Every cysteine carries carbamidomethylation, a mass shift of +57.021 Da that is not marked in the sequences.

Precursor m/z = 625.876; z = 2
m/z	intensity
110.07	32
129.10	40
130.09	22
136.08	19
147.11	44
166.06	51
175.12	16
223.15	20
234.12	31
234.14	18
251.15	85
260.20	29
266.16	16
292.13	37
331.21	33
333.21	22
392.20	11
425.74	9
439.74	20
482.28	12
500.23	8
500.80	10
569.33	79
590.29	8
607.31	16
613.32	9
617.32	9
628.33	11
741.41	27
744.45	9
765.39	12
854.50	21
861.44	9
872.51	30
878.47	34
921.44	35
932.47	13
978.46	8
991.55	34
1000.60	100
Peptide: IHKQEELIIK
P(correct): 0.99
PTMs: none
Monoisotopic mass: 1249.7394 Da
Protein: Coiled-coil domain-containing protein 141 (CCDC141, Q6ZP82)
Protein's organism: Homo sapiens
Precursor neutral mass: 1249.737 Da
Assignments:
- 1000.60: y8
- 251.15: b2
- 569.33: y9²⁺
- 147.11: y1
- 129.10: y1-H2O
- 878.47: b7
- 991.55: b8
- 110.07: imm H
- 872.51: y7
- 260.20: y2
- 130.09: y1-NH3
- 854.50: y7-H2O
- 439.74: b7²⁺
- 223.15: a2
- 266.16: int HK
- 765.39: b6
- 500.80: y8²⁺
- 744.45: y6
- 861.44: b7-NH3
- 500.23: int QEEL

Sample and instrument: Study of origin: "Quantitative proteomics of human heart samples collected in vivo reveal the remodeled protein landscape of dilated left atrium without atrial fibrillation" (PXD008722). The material is from Homo sapiens. Experimental condition: material: right atrium biopsy; clinical group: mitral valve regurgitation; fraction: 3. Enzyme used for proteolysis: trypsin. The mass spectrometer used was Q Exactive, with HCD as the fragmentation method.